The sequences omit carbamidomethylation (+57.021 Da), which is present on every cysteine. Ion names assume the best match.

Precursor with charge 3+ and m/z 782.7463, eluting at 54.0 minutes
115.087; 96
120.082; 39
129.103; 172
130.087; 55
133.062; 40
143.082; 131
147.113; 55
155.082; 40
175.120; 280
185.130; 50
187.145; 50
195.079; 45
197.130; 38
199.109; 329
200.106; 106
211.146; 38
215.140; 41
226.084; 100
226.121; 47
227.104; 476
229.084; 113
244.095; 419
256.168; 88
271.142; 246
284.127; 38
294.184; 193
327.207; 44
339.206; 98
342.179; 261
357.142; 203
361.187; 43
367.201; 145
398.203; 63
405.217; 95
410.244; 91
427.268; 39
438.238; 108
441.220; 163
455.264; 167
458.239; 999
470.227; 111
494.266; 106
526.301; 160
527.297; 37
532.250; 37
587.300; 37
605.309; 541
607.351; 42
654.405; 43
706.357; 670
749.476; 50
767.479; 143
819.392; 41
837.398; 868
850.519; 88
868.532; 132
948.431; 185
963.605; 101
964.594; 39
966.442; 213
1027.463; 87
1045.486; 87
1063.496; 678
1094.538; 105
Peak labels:
175.120,y1 +R
361.187,y3 +GE
458.239,y4 +P
605.309,y5 +F
706.357,y6 +T
837.398,y7 +M
966.442,y8 +E
1063.496,y9 +P
532.250,y9++
143.082,b2 +AA
271.142,b3 +Q
342.179,b4 +A
455.264,b5 +L
526.301,b6 +A
767.479,b8 +KL
868.532,b9 +T
587.300,y5-H2O
819.392,y7-H2O
948.431,y8-H2O
1045.486,y9-H2O
438.238,b5-NH3
749.476,b8-H2O
850.519,b9-H2O
963.605,b10-H2O
964.594,b10-NH3
115.087,a2
427.268,a5
155.082,internal PG
185.130,internal AL
187.145,internal LT-CO
197.130,internal LT-H2O
199.109,internal PE-CO
200.106,internal AQ
215.140,internal LT
227.104,internal PE
256.168,internal ALA
284.127,internal PGE
120.082,imm. F
Shortlist:
1. AAQALAKLTITSNPEMTFPGER [almost certain, 99%]
Modifications: none
Formula: C102H168N28O33S
Calculated mass: 2345.2049 Da
Precursor error: +5.2 ppm
Share of listed intensity explained: 74%
Order taken from the database: K7-L8, I10-N13, G20-E21

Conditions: Organism: Homo sapiens. For digestion, trypsin was used. The technique used to fragment the peptides was HCD.